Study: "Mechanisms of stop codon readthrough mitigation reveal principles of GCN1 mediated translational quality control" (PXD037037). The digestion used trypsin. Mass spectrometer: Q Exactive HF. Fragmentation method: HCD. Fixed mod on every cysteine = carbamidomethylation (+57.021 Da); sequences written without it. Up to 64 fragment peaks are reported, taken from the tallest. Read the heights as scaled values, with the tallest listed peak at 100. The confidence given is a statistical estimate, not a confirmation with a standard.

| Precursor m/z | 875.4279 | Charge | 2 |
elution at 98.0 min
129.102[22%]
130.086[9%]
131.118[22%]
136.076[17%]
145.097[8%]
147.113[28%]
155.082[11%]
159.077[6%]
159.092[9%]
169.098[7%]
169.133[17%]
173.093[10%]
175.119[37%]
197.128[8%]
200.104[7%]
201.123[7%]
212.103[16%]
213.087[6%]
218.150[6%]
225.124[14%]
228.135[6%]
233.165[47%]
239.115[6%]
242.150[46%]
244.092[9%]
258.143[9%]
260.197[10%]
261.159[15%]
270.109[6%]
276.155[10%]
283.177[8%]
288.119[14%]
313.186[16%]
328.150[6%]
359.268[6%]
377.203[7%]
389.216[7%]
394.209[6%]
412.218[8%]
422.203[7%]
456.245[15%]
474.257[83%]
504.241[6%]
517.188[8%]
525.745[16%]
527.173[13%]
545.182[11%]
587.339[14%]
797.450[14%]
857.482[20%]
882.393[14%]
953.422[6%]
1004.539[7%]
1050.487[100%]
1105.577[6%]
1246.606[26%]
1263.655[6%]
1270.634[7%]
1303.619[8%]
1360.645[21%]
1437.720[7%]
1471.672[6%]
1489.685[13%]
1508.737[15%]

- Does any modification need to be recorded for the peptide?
  The answer is no.

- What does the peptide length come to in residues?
  Length: 16 residues.

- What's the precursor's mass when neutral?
  1748.841 Da, from (m/z − 1.00728) × 2.

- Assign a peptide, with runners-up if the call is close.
  FIEGGPVPASYQDVDR (confidence 0.99)

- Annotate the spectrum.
  y1 at 175.119; y3 at 389.216; y7 at 882.393; y8 at 953.422; y9 at 1050.487; y9²⁺ at 525.745; y12 at 1303.619; y13 at 1360.645; y14 at 1489.685; b2 at 261.159; b5 at 504.241; b12 at 1246.606; y14-H2O at 1471.672; a2 at 233.165; internal GGP at 212.103; internal EGG at 244.092; immonium Y at 136.076

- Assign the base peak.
  The ion observed at m/z 1050.487 is y9. It represents the last 9 residues (PASYQDVDR), charge 1+.

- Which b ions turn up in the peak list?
  b2, b5 and b12.

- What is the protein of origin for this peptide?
  Zinc finger protein lin-13 (lin-13, Q11107, Caenorhabditis elegans), residues 1361 to 1376.

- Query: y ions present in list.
  y1, y3, y7, y8, y9, y12, y13 and y14.